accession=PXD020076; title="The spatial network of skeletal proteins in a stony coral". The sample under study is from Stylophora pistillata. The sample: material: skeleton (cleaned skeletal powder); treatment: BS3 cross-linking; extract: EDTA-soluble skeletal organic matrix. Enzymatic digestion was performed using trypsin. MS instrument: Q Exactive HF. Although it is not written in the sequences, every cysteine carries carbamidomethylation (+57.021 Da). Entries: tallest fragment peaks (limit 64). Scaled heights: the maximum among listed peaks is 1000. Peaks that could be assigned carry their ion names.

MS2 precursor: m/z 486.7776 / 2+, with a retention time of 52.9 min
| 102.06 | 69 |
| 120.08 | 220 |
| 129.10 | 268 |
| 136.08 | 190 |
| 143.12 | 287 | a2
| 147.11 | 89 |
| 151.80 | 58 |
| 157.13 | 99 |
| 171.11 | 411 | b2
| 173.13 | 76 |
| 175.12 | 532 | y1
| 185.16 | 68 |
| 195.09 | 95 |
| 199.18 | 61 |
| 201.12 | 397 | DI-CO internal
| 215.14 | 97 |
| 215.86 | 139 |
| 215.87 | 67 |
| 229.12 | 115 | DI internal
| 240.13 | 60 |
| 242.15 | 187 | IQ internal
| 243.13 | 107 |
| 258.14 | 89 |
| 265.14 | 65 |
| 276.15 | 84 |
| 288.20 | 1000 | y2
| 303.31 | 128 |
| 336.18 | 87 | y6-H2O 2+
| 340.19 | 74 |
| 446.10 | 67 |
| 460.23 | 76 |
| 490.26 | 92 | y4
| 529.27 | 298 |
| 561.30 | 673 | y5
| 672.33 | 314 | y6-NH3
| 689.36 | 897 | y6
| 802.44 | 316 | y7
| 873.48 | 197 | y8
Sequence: VAIQASDIR
How sure: high, 99%
Modified residues: none | Formula: C41H73N13O14 | Calculated mass: 971.5400 Da | Error: +0.7 ppm | Intensity explained: 68% | From protein: Fibronectin type-III domain-containing protein (AWC38_SpisGene15609, A0A2B4RT12) | Residues: 575-583 | Protein's organism: Stylophora pistillata | Observed mass: 971.541 Da